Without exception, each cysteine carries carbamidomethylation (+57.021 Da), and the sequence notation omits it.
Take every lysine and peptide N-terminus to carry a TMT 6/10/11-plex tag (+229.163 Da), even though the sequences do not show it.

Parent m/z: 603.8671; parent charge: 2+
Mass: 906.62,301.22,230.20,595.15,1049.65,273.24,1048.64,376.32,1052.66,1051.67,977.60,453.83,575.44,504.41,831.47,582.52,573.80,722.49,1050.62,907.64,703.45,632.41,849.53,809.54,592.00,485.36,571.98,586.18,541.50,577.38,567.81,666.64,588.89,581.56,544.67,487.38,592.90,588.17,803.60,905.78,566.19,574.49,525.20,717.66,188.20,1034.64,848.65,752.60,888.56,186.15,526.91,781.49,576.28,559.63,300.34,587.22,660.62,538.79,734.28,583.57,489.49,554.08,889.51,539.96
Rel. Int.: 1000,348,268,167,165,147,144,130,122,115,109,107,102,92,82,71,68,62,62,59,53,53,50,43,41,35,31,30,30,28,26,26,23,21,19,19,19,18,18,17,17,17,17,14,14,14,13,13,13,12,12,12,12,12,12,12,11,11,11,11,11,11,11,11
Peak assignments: 376.32 is y1, 504.41 is y2, 575.44 is y3, 722.49 is y4, 809.54 is y5, 906.62 is y6, 453.83 is y6++, 301.22 is b1, 485.36 is b3, 632.41 is b4, 703.45 is b5, 831.47 is b6, 273.24 is a1, 595.15 is parent-H2O++, 576.28 is y3 isotope, 907.64 is y6 isotope
Candidates, best first:
  APSFAQK	99%
PTMs: only the fixed ones
Monoisotopic mass: 1205.7174 Da
Error: +1.9 ppm
Share of listed intensity explained: 58%
Backbone bonds with an ion: 6 of 6
Protein's organism: Homo sapiens

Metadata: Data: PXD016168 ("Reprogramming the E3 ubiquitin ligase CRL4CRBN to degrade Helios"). Material from Homo sapiens was analysed. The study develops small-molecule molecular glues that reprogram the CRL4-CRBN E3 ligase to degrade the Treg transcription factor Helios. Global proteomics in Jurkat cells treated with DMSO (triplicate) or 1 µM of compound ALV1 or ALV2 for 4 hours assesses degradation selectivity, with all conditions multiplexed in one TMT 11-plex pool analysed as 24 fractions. Recorded for this sample: run type: fraction series; strain: Jurkat; material: cells; health: T-cell acute lymphoblastic leukemia cell line; time: 4 hours; tmt channels: vehicle (DMSO) x3, ALV1 1 µM, ALV2 1 µM; fraction: 8. The peptides result from digestion with trypsin. Fragment spectra were generated by CID and measured on Orbitrap Fusion Lumos. Fragment masses are of low resolution, good to about 0.5 m/z.